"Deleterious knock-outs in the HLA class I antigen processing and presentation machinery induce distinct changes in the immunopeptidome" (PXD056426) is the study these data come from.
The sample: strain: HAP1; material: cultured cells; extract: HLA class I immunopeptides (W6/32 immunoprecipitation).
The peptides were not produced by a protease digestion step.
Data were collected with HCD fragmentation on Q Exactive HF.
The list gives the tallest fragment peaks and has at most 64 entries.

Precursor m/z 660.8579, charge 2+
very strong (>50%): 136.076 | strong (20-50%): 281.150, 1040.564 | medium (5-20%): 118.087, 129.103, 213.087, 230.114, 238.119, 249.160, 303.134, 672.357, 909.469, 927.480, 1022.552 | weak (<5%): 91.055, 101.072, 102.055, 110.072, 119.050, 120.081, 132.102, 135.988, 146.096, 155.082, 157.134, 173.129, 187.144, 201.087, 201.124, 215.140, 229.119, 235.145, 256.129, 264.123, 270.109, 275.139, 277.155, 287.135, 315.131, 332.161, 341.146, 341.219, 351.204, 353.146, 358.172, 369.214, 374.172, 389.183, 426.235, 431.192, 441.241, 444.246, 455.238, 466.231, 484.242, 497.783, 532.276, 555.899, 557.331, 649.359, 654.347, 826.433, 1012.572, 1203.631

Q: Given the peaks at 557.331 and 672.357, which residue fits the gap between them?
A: They sit 115.026 apart, and that matches aspartate (D) (residue mass 115.027).

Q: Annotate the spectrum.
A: 136.076 [imm(Y)], 281.150 [y2], 1040.564 [b10], 672.357 [b6], 909.469 [b9-H2O], 927.480 [b9], 1022.552 [b10-H2O], 249.160 [int. LY-CO], 118.087 [y1], 213.087 [int. DP], 238.119 [int. PGT-H2O], 455.238 [b9-H2O²⁺], 270.109 [int. DPG], 557.331 [b5], 277.155 [int. LY], 256.129 [int. PGT], 826.433 [b8], 649.359 [y6], 155.082 [int. PG], 215.140 [int. TL], 369.214 [int. PGTL], 1012.572 [a10], 654.347 [b6-H2O], 229.119 [int. DL], 187.144 [int. TL-CO], 444.246 [b4], 1203.631 [b11], 201.124 [int. TV], 173.129 [int. TV-CO], 426.235 [b4-H2O], 532.276 [int. PGTLY]

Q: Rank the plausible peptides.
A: KTVDLDPGTLYV
Conf.: very high, 99%

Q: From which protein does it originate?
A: Cationic amino acid transporter 3 (SLC7A3, Q8WY07), residues 605 to 616.